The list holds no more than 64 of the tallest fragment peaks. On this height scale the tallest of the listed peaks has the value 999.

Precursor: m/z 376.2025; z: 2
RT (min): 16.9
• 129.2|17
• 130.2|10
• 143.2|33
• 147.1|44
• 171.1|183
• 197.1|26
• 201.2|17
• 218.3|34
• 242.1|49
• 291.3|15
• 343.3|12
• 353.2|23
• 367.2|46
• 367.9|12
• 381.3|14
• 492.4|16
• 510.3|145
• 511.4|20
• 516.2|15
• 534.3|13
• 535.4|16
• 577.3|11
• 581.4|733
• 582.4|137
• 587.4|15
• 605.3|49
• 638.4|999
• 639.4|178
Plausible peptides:
1. LGAEYAK	confident, 99%
Elemental formula: C34H54N8O11
Calculated monoisotopic mass: 750.3912 Da
Mass error: -1.0 ppm
Explained intensity: 94%
Residues the ladder does not order: none
Fragment assignments:
• 129.2|17 <unknown>
• 130.2|10 <unknown>
• 143.2|33 <a2>
• 147.1|44 <y1>
• 171.1|183 <b2>
• 197.1|26 <unknown>
• 201.2|17 <unknown>
• 218.3|34 <y2>
• 242.1|49 <b3>
• 291.3|15 <unknown>
• 343.3|12 <unknown>
• 353.2|23 <b4-18>
• 367.2|46 <precursor-18^2>
• 367.9|12 <unknown>
• 381.3|14 <y3>
• 492.4|16 <unknown>
• 510.3|145 <y4>
• 511.4|20 <y4+i>
• 516.2|15 <unknown>
• 534.3|13 <b5>
• 535.4|16 <unknown>
• 577.3|11 <unknown>
• 581.4|733 <y5>
• 582.4|137 <y5+i>
• 587.4|15 <unknown>
• 605.3|49 <b6>
• 638.4|999 <y6>
• 639.4|178 <y6+i>

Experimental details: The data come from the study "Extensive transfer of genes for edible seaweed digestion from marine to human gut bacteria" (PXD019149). Origin (species): Bacteroides thetaiotaomicron. Bacteroides thetaiotaomicron strain 3731 was grown on seaweed-derived carrageenan or galactose as the sole carbon source, in triplicate. Soluble, secreted and membrane proteomes were enriched and analysed by LC-MS/MS to find proteins used in seaweed polysaccharide degradation. Conditions of this sample: strain: 3731. Digested with trypsin. Peptides were fragmented with CID and the spectra were recorded on LTQ Orbitrap Classic. Fragment tolerance: 0.5 m/z.